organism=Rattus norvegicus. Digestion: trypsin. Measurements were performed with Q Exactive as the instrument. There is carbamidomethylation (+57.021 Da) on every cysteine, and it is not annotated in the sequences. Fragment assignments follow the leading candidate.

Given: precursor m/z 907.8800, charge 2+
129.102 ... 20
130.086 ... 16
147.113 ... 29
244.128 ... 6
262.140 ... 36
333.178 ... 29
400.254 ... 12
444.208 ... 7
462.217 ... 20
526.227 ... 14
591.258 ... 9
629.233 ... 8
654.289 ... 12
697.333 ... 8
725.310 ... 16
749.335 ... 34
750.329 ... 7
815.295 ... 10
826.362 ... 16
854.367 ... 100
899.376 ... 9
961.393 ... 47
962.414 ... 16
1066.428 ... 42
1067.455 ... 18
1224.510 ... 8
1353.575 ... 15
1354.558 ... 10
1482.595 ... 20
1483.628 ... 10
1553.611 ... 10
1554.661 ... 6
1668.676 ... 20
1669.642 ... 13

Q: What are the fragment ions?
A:
- b7, 854.37
- y9, 961.39
- b9, 1066.43
- y2, 262.14
- y7, 749.34
- y1, 147.11
- y3, 333.18
- y1-H2O, 129.10
- b15, 1668.68
- b13, 1482.60
- y4, 462.22
- y1-NH3, 130.09
- b6, 725.31
- b12, 1353.58
- b4, 526.23
- b5, 654.29
- b14, 1553.61
- p-NH3 2+, 899.38
- y5, 591.26
- b11, 1224.51
- y4-H2O, 444.21
- y2-H2O, 244.13

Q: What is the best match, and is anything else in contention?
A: [-17.0265]-QREEQAEPDGTEEADK
Match confidence: highly likely